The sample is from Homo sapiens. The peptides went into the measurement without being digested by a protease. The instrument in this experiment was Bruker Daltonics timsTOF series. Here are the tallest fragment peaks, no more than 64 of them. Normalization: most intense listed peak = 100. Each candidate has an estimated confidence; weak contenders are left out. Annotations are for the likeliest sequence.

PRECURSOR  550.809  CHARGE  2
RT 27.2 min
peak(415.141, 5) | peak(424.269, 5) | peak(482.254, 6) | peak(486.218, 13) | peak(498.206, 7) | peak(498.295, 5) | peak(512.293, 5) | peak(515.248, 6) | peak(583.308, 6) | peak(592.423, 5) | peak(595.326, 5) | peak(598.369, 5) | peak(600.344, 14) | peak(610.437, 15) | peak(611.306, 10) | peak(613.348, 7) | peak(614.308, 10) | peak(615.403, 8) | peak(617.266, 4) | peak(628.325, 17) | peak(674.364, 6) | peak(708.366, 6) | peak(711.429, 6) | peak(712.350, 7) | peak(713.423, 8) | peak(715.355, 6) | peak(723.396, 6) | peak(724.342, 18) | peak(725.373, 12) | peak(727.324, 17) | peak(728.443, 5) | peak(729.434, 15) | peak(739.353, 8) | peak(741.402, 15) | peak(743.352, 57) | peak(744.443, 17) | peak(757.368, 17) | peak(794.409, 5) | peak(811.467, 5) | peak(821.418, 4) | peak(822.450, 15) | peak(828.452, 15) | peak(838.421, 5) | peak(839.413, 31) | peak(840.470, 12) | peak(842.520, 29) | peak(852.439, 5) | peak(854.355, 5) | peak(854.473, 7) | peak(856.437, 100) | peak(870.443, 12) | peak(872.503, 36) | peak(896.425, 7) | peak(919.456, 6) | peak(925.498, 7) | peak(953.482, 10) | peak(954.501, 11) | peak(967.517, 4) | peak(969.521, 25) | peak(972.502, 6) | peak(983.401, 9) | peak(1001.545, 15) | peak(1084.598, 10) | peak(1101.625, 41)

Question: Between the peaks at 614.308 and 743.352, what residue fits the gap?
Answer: gap=129.044; residue=glutamate (E); residue mass=129.043

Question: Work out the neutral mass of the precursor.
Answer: 1099.603 Da, obtained as 2 × (m/z − 1.00728).

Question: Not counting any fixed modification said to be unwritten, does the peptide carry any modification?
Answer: No, nothing to report.

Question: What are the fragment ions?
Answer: 486.218: b(4)+; 515.248: internal EQEK; 598.369: y(5)-NH3+; 614.308: b(5)+; 615.403: y(5)+; 715.355: a(6)+; 743.352: b(6)+; 744.443: y(6)+; 828.452: a(7)+; 838.421: b(7)-H2O+; 839.413: b(7)-NH3+; 856.437: b(7)+; 872.503: y(7)+; 969.521: b(8)+; 1001.545: y(8)+

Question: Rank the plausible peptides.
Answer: VEQEKEILL
Confidence: 99%